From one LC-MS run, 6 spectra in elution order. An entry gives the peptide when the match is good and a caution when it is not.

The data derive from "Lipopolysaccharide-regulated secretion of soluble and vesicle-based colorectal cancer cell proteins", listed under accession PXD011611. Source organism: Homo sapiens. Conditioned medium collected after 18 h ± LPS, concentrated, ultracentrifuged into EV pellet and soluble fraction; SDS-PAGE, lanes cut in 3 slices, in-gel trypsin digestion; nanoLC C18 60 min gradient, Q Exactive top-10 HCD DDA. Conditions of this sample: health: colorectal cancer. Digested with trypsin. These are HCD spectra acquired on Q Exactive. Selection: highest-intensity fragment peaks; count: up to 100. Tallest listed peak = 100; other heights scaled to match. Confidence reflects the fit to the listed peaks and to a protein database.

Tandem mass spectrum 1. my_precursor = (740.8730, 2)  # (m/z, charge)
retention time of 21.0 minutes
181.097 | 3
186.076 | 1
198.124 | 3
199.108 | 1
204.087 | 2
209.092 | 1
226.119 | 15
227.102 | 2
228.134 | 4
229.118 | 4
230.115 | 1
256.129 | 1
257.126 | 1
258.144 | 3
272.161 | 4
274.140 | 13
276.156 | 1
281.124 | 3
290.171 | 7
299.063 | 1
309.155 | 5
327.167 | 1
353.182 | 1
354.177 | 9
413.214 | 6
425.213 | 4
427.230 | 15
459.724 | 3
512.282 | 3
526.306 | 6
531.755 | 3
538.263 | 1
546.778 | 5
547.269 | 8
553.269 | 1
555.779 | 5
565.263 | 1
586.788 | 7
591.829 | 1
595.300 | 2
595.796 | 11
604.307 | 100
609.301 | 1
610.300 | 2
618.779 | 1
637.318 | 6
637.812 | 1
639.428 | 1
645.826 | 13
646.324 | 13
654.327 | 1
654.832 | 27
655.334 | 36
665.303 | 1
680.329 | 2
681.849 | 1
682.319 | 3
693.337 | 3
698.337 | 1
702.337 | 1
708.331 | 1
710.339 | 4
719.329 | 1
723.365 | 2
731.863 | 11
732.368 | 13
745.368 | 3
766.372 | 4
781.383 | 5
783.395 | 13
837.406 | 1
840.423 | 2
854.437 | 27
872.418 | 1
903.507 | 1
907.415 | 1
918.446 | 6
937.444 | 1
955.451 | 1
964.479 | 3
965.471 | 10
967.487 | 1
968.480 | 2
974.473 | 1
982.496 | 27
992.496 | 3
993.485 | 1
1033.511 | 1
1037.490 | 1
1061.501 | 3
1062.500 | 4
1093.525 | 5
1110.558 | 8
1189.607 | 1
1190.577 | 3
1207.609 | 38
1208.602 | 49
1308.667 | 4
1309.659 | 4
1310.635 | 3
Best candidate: TATPQQAQEVHE(+14.02)K
Confidence: 85%
Modified residues: methylation on E12
Error: -0.2 ppm
Observed mass: 1479.731 Da
Order not shown by the fragments: T1-A2, E12-K13
Labelled peaks:
181.097	int. TP-H2O
198.124	int. PQ-CO
199.108	int. TP
226.119	int. PQ
229.118	int. EV
256.129	b3-H2O
257.126	int. QQ
272.161	y2-H2O
274.140	b3
281.124	int. HE(+14.02)
290.171	y2
309.155	int. TPQ-H2O
327.167	int. TPQ
353.182	b4-H2O
354.177	int. PQQ
425.213	int. PQQA
427.230	y3
526.306	y4
546.778	y9-H2O++
547.269	y9-NH3++
553.269	int. PQQAQ
555.779	y9++
595.300	y10-H2O++
595.796	y10-NH3++
604.307	y10++
609.301	b6-H2O
645.826	y11-H2O++
646.324	y11-NH3++
654.832	y11++
655.334	y5
680.329	b7-H2O
682.319	int. PQQAQE
731.863	precursor-H2O++
732.368	precursor-NH3++
766.372	y6-NH3
783.395	y6
837.406	y7-NH3
854.437	y7
937.444	b9-H2O
955.451	b9
964.479	y8-H2O
965.471	y8-NH3
982.496	y8
1037.490	b10-NH3
1093.525	y9-NH3
1110.558	y9
1189.607	y10-H2O
1190.577	y10-NH3
1207.609	y10
1208.602	y10 13C
1308.667	y11

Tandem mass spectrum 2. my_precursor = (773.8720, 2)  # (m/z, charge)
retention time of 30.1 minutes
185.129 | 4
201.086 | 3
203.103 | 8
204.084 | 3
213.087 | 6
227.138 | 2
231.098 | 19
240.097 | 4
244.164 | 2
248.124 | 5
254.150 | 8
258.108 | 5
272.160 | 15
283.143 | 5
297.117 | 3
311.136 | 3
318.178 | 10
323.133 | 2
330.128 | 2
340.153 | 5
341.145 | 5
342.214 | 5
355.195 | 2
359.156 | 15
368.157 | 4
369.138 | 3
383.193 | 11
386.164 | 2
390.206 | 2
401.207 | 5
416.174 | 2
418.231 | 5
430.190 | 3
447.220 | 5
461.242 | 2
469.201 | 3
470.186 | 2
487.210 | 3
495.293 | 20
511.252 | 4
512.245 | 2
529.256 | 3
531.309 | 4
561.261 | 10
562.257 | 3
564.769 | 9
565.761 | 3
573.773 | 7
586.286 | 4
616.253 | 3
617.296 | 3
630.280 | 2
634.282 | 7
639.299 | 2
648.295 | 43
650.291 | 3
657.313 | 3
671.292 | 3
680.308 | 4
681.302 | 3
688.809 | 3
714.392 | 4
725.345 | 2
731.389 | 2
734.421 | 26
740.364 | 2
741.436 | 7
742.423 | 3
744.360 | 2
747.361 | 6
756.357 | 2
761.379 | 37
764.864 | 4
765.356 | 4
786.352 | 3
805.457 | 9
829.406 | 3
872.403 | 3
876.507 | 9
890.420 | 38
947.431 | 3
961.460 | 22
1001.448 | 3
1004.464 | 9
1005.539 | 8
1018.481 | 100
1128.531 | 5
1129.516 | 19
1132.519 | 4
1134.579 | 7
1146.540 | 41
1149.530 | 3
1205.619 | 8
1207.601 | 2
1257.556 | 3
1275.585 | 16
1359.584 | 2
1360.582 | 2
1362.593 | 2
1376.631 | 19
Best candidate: AVTEQGAELSNEE(+14.02)R
Confidence: 85%
Modified residues: methylation on E13
Error: +1.5 ppm
Observed mass: 1545.729 Da
Order not shown by the fragments: A1-V2, E13-R14
Labelled peaks:
201.086	int. AE
203.103	int. TE-CO
213.087	int. TE-H2O
231.098	int. TE
240.097	int. EQ-H2O
244.164	a3
254.150	b3-H2O
258.108	int. EQ
272.160	b3
318.178	y2
341.145	int. TEQ-H2O
359.156	int. TEQ
383.193	b4-H2O
401.207	b4
430.190	y3-NH3
447.220	y3
511.252	b5-H2O
561.261	y4
564.769	y10-H2O++
573.773	y10++
586.286	b6
630.280	y5-H2O
648.295	y5
680.308	y12-NH3++
761.379	y6
764.864	precursor-H2O++
765.356	precursor-NH3++
890.420	y7
961.460	y8
1001.448	y9-NH3
1018.481	y9
1128.531	y10-H2O
1129.516	y10-NH3
1146.540	y10
1275.585	y11
1376.631	y12

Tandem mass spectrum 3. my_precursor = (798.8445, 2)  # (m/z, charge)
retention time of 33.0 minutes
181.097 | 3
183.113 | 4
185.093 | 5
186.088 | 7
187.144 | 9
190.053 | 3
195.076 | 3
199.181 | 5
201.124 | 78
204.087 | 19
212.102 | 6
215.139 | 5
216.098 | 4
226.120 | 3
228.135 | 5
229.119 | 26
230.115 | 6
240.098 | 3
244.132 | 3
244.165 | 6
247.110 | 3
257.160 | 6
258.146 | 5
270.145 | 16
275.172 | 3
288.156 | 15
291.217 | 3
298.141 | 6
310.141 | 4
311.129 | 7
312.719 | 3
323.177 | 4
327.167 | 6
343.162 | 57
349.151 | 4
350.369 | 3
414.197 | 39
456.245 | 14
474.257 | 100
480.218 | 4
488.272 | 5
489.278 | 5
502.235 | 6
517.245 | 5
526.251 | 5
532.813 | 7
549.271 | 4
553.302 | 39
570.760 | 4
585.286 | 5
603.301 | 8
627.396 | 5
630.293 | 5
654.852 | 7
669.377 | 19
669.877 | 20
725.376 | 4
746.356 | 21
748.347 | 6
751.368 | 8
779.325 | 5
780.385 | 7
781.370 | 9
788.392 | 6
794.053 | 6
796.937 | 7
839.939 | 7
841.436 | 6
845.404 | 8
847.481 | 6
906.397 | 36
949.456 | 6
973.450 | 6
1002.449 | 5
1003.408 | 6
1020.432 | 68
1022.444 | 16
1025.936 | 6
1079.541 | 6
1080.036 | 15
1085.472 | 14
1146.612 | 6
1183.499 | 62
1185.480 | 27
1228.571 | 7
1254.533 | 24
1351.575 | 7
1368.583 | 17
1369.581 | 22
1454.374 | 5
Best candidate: DINAYNC(+57.02)E(+14.02)EPTEK
Confidence: 90%
Modified residues: carbamidomethylation on C7 and methylation on E8
Error: -1.8 ppm
Observed mass: 1595.674 Da
Order not shown by the fragments: D1-I2, P10-K13
Labelled peaks:
186.088	int. NA
201.124	a2
228.135	int. IN
229.119	b2
258.146	y2-H2O
343.162	b3
349.151	int. NAY
414.197	b4
456.245	y4-H2O
474.257	y4
585.286	y5-H2O
603.301	y5
746.356	y6
906.397	y7
1003.408	y8-NH3
1020.432	y8
1183.499	y9
1254.533	y10
1368.583	y11
1369.581	y11 13C

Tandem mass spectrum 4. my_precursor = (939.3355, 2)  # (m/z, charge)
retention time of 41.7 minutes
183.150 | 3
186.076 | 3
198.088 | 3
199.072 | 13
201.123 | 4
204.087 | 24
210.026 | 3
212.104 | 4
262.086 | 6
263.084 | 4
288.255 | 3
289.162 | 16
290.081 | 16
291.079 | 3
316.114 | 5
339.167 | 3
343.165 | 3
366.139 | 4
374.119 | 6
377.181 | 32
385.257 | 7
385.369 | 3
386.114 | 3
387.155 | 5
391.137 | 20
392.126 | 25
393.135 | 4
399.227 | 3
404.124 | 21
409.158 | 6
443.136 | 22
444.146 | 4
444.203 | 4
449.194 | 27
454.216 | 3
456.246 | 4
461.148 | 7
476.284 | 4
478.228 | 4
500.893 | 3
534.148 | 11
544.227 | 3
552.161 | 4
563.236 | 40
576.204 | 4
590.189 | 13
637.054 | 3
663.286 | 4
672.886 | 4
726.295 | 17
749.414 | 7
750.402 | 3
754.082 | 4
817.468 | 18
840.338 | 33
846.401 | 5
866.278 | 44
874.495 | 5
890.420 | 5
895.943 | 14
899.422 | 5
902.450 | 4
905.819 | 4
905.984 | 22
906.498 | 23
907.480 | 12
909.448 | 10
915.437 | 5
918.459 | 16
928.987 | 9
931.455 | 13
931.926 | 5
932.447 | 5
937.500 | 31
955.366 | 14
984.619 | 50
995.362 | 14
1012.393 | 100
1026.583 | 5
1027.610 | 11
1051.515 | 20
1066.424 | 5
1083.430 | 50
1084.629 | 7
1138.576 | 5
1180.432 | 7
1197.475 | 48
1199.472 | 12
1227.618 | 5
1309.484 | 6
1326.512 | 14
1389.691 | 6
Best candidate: C(+39.99)FTC(+57.02)ENAGDNYNC(+57.02)NR
Confidence: 75%
Observed mass: 1876.656 Da
Labelled peaks:
262.086	int. TC(+57.02)
263.084	a2
289.162	y2
290.081	int. C(+57.02)E
291.079	b2
374.119	b3-H2O
386.114	int. C(+57.02)EN-H2O
392.126	b3
404.124	int. C(+57.02)EN
449.194	y3
534.148	b4-H2O
552.161	b4
563.236	y4
726.295	y5
840.338	y6
866.278	b7
955.366	y7
995.362	y8-NH3
1012.393	y8
1083.430	y9
1180.432	y10-NH3
1197.475	y10
1309.484	y11-NH3
1326.512	y11

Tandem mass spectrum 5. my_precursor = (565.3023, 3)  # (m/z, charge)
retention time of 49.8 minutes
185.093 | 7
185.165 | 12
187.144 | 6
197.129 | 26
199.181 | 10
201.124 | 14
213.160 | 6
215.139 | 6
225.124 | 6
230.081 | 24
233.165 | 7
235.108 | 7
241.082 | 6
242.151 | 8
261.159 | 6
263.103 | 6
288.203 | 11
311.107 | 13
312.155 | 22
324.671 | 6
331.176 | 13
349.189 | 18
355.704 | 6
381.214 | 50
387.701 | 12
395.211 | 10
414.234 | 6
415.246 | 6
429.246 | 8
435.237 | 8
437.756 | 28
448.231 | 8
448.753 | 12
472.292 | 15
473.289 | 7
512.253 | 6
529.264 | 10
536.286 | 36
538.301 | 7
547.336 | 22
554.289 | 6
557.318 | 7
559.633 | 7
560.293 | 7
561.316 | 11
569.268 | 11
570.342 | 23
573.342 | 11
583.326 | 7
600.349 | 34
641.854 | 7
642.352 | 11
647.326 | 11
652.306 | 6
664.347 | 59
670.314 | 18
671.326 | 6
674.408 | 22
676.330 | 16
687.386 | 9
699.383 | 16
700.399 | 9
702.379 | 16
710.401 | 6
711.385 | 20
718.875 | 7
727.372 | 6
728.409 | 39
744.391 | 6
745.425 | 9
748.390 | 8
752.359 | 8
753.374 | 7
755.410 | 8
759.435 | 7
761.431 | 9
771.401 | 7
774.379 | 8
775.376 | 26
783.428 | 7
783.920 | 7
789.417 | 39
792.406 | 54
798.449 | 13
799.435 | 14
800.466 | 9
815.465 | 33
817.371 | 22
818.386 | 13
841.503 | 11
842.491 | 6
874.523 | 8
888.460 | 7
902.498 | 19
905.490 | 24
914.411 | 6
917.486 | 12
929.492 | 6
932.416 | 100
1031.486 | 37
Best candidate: PSTKDFLLQQTM(+15.99)LR
Confidence: 99%
Modified residues: oxidation on M12
Error: -1.1 ppm
Observed mass: 1692.885 Da
Order not shown by the fragments: P1-S2, T3-K4, L13-R14
Labelled peaks:
185.093	b2
288.203	y2
387.701	y6-H2O++
395.211	b7++
414.234	b4
435.237	y3
472.292	y4-CH4SO
529.264	b5
536.286	y4
559.633	precursor-NH3+++
583.326	y9++
600.349	y5-CH4SO
647.326	y5-NH3
664.347	y5
676.330	b6
728.409	y6-CH4SO
755.410	y12++
771.401	b7-H2O
775.376	y6-NH3
789.417	b7
792.406	y6
888.460	y7-NH3
902.498	b8
905.490	y7

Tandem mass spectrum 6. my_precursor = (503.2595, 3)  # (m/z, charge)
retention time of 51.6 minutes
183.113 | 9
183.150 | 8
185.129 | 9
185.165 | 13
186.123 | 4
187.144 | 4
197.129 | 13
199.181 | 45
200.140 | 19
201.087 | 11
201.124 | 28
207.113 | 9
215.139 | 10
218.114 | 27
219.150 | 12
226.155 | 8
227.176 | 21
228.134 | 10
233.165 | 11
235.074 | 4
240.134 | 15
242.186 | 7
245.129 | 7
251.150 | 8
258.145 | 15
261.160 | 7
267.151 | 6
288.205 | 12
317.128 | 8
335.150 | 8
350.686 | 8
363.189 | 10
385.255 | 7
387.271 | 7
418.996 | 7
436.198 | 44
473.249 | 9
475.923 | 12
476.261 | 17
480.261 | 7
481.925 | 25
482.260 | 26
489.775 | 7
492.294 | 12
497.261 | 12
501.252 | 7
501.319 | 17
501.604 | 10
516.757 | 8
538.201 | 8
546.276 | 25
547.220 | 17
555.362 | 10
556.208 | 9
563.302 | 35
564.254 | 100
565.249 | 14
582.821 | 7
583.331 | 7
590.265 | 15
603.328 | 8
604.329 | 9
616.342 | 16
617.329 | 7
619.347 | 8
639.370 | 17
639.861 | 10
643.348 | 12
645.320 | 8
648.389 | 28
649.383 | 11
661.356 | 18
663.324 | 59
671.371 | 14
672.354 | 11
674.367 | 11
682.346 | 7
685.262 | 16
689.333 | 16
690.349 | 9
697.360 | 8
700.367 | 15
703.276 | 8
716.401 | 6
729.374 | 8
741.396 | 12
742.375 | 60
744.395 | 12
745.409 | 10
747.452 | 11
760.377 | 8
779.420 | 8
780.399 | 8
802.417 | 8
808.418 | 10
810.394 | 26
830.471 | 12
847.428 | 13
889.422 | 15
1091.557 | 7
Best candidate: (+27.99)-M(+15.99)IKPFFHSLSEK
Confidence: 25%
Lower-ranked matches: M(+15.99)IK(+27.99)PFFHSLSEK, 15%
The doubt is over which residue is modified.
Observed mass: 1506.757 Da
Labelled peaks under the best match:
258.145	y2-H2O
350.686	y6++
363.189	y3
481.925	precursor-CH4SO+++
482.260	precursor-CH4SO+++ 13C
497.261	precursor-H2O+++
516.757	b8++
546.276	y9++
563.302	y5
682.346	y6-H2O
700.367	y6
808.418	b6
847.428	y7
1091.557	y9